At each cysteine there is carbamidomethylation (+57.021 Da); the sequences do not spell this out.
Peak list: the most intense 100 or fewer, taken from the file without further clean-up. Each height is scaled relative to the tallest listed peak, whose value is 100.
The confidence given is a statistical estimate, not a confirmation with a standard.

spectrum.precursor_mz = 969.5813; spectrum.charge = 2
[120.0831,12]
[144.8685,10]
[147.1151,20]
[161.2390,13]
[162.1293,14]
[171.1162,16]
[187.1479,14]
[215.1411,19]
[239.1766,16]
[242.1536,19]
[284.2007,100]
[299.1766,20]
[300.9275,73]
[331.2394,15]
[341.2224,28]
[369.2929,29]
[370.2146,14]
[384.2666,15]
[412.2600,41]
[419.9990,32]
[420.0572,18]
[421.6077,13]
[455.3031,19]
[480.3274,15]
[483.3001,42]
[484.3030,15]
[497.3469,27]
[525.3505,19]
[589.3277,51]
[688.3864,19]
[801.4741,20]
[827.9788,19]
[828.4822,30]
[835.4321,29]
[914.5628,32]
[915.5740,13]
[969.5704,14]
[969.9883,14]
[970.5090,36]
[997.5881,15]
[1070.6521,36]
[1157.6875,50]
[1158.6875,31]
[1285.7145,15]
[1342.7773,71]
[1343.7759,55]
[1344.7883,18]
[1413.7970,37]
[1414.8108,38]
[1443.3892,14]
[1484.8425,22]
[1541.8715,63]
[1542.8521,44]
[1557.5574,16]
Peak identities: 147.1151 = y1, 331.2394 = y3, 589.3277 = y5, 688.3864 = y6, 801.4741 = y7, 914.5628 = y8, 1070.6521 = y10, 1157.6875 = y11, 1285.7145 = y12, 1342.7773 = y13, 1413.7970 = y14, 1484.8425 = y15, 1541.8715 = y16, 827.9788 = y17 2+, 171.1162 = b2, 284.2007 = b3, 525.3505 = b6, 497.3469 = a6, 969.5704 = parent 2+, 242.1536 = int IGA, 341.2224 = int GIIG, 828.4822 = y17 2+ 13C, 915.5740 = y8 13C, 1158.6875 = y11 13C, 1343.7759 = y13 13C, 1344.7883 = y13 13C2, 1414.8108 = y14 13C
Candidate: IGIIGAAGQSGVLLVEEALK
Match probability: 99%
PTMs: none; Theoretical neutral mass: 1937.1197 Da; Precursor error: +14.6 ppm; Intensity explained: 59%; Bonds covered: 15 of 19; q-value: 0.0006; Source protein: NADH-flavin reductase (BTBSAS_80018, A0A1D2KRD8); Position in protein: 3-22; Taxon: Brochothrix thermosphacta; Neutral mass: 1937.148 Da; Order not fixed by the main ion series: I1-G2, G11-V12, A18-L19

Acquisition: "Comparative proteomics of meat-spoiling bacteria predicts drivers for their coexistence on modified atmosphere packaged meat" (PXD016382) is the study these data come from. Cells lysed in 8 M urea by bead beating, reduced (DTT), alkylated (chloroacetamide), trypsin digested, desalted; nanoLC C18 50 min gradient on Q Exactive HF-X, DDA, HCD, positive mode, label-free quantification. Sample details: material: bacterial cells; medium: meat simulation medium; time: exponential growth phase. Enzymatic digestion was performed using trypsin. Instrument used: Q Exactive HF-X. Fragmentation used: HCD.